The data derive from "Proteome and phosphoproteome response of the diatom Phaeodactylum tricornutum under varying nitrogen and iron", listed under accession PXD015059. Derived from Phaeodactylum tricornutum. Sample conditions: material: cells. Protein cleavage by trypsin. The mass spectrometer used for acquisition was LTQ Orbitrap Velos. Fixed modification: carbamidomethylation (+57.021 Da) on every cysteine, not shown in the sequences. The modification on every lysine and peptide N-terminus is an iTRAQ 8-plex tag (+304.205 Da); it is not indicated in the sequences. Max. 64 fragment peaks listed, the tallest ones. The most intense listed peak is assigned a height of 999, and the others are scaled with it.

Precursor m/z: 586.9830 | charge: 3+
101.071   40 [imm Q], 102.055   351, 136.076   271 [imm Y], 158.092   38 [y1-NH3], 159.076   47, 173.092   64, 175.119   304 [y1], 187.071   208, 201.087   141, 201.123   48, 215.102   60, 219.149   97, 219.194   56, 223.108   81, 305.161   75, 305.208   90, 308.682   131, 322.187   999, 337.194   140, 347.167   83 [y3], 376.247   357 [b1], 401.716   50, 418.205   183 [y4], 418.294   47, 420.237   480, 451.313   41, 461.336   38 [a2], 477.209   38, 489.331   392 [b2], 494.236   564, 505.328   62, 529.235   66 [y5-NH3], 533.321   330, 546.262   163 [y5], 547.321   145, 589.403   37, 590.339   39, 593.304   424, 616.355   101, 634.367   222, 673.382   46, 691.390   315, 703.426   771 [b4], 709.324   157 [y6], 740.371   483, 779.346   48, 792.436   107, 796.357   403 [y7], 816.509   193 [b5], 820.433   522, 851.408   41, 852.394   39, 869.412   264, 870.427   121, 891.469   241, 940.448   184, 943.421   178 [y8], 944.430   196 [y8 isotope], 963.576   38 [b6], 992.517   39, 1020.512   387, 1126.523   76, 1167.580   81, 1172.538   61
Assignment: ALVDLFSYQAGDR
Confidence: almost certain, 99%
PTMs: only the fixed ones | Monoisotopic mass: 1757.9255 Da | Share of listed intensity explained: 32% | Bonds covered: 10 of 12 | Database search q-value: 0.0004 | Measured neutral mass: 1757.927 Da | Stretches of unproven order: V3-D4, G11-D12